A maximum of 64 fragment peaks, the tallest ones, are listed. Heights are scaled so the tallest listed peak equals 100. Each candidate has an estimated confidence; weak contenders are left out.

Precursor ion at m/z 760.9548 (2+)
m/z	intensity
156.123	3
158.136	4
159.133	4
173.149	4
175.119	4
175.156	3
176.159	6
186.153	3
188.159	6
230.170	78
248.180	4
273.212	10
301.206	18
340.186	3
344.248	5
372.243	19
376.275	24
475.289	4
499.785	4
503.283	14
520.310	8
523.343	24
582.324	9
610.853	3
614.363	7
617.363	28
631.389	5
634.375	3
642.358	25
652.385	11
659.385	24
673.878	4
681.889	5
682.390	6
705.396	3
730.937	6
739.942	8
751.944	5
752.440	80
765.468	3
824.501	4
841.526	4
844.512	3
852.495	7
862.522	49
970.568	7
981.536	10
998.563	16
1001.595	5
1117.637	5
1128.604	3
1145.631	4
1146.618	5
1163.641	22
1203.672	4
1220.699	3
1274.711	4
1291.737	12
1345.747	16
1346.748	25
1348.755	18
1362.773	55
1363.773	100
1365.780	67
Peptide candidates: {"(+229.16)-AAMRPIEFK(+229.16)": "99%"}
Bond coverage: 8 of 8
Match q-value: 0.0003
Precursor neutral mass: 1519.895 Da
Order not shown by the fragments: none
What each peak is:
156.123	3	none
158.136	4	none
159.133	4	none
173.149	4	none
175.119	4	none
175.156	3	none
176.159	6	none
186.153	3	none
188.159	6	none
230.170	78	cleaved tag
248.180	4	none
273.212	10	a1
301.206	18	b1
340.186	3	internal-PIE
344.248	5	a2
372.243	19	b2
376.275	24	y1
475.289	4	a3
499.785	4	b7(2+)
503.283	14	b3
520.310	8	none
523.343	24	y2
582.324	9	none
610.853	3	y8(2+)
614.363	7	none
617.363	28	none
631.389	5	a4
634.375	3	y3-H2O
642.358	25	b4-NH3
652.385	11	y3
659.385	24	b4
673.878	4	none
681.889	5	none
682.390	6	none
705.396	3	none
730.937	6	none
739.942	8	none
751.944	5	precursor-H2O(2+)
752.440	80	precursor-NH3(2+)
765.468	3	y4
824.501	4	none
841.526	4	none
844.512	3	y5-H2O
852.495	7	b6-NH3
862.522	49	y5
970.568	7	a7
981.536	10	b7-NH3
998.563	16	b7
1001.595	5	y6-NH3
1117.637	5	a8
1128.604	3	b8-NH3
1145.631	4	b8
1146.618	5	none
1163.641	22	none
1203.672	4	y8-NH3
1220.699	3	y8
1274.711	4	none
1291.737	12	none
1345.747	16	none
1346.748	25	none
1348.755	18	none
1362.773	55	none
1363.773	100	none
1365.780	67	none

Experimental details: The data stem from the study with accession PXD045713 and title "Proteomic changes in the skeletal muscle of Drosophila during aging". The sample is from Drosophila melanogaster. Conditions of this sample: run type: fraction series; strain: w1118; material: thorax (skeletal muscle), male; mixed conditions: age 1 week and 8 weeks; fraction: 4. Protein cleavage by trypsin. Which instrument and fragmentation? Orbitrap Fusion and HCD.